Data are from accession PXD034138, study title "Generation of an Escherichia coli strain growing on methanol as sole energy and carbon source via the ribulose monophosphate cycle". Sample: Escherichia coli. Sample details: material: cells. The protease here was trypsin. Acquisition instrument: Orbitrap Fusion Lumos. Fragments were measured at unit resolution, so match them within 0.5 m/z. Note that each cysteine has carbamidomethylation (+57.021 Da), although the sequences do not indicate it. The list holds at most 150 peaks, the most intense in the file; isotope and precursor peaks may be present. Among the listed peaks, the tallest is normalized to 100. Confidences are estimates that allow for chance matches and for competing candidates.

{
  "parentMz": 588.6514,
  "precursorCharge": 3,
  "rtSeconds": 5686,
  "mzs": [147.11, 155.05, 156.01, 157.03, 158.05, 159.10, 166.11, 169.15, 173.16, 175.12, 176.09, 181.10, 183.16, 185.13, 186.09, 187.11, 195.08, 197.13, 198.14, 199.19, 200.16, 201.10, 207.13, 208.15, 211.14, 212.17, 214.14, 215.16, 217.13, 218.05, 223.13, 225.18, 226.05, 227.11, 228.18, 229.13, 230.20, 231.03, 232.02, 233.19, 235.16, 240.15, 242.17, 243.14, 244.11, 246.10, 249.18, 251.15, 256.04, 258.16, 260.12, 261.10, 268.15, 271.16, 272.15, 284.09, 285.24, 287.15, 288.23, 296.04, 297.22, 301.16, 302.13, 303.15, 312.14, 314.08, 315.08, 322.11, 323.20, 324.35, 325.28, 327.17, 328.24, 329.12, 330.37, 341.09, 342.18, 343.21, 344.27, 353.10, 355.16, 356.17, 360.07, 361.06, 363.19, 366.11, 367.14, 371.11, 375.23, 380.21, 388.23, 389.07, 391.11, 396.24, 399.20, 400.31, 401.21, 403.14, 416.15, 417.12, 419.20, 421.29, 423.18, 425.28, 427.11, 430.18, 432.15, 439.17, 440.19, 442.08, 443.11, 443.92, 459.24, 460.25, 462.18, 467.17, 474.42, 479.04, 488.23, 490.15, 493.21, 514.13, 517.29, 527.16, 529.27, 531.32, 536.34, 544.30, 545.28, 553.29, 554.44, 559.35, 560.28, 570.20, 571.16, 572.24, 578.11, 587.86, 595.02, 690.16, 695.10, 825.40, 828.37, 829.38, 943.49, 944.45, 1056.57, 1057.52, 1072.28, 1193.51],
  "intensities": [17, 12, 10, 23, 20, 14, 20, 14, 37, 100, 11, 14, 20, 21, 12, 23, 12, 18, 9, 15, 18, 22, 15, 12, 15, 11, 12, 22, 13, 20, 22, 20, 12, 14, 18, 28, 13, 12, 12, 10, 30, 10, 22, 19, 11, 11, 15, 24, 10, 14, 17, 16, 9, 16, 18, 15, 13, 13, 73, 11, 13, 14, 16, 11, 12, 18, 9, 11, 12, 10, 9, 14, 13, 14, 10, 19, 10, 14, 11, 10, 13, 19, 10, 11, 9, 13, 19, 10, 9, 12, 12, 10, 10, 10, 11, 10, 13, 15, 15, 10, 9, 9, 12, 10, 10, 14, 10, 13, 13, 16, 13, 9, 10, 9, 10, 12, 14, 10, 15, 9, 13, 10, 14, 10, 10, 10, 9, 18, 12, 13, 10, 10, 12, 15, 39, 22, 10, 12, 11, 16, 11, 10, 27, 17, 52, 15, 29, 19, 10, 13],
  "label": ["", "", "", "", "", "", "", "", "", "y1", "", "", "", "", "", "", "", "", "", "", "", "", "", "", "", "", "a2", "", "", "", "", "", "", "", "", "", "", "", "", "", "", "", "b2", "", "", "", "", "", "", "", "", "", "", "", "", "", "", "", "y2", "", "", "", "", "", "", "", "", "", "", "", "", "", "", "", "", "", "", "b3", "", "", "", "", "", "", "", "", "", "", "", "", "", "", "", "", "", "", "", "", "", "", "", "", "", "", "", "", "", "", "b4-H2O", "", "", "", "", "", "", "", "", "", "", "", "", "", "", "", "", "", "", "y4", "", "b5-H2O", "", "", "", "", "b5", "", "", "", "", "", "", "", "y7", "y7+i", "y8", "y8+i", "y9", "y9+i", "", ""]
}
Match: LQTDLHIDGNLQQLR
Confidence: firm
Formula: C75H126N24O25
Calculated monoisotopic mass: 1762.9326 Da
Error: -0.1 ppm
Matched intensity: 20%
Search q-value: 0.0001
Species: Escherichia coli
Observed mass: 1762.932 Da
Order not shown by the fragments: L1-Q2, D4-L5, G9-L11